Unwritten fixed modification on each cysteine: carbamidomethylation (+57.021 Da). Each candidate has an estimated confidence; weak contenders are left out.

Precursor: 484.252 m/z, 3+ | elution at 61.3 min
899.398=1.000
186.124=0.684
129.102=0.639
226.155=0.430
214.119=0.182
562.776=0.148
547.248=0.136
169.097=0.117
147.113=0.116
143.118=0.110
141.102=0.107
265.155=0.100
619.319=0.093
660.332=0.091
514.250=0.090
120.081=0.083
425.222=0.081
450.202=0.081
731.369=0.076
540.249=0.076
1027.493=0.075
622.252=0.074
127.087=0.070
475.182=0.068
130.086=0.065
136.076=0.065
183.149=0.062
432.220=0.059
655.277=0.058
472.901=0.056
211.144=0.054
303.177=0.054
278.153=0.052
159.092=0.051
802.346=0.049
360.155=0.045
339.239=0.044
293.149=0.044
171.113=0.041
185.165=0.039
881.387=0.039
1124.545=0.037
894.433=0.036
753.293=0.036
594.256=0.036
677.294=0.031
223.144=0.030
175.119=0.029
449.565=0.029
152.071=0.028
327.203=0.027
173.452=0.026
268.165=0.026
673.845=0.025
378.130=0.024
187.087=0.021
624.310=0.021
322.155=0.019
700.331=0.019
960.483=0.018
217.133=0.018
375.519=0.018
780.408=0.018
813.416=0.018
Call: NVLPKPFDDFMK, 0.99
Mods: none
Elemental formula: C68H103N15O18S
Bond coverage: 10 of 11
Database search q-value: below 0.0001
Protein's organism: Sulfurospirillum multivorans
Fragment matches: 147.11 -> y1+, 278.15 -> y2+, 425.22 -> y3+, 540.25 -> y4+, 655.28 -> y5+, 802.35 -> y6+, 899.40 -> y7+, 450.20 -> y7++, 1027.49 -> y8+, 514.25 -> y8++, 1124.55 -> y9+, 562.78 -> y9++, 375.52 -> y9+++, 619.32 -> y10++, 214.12 -> b2+, 327.20 -> b3+, 129.10 -> y1-H2O+, 130.09 -> y1-NH3+, 881.39 -> y7-H2O+, 268.17 -> b5-NH3++, 186.12 -> a2+, 183.15 -> internal LP-CO, 211.14 -> internal LP, 226.16 -> internal PK, 339.24 -> internal LPK, 360.16 -> internal PFD, 378.13 -> internal FDD, 475.18 -> internal PFDD, 622.25 -> internal PFDDF, 700.33 -> internal PKPFDD, 753.29 -> internal PFDDFM, 120.08 -> Imm-F

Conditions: Species in the dataset: Sulfurospirillum multivorans and Sulfurospirillum cavolei NBRC 109482. The sample: material: cells; extract: crude extract, short SDS gel cleanup. The digestion used trypsin. Tandem mass spectra were obtained on Orbitrap Fusion by means of HCD fragmentation.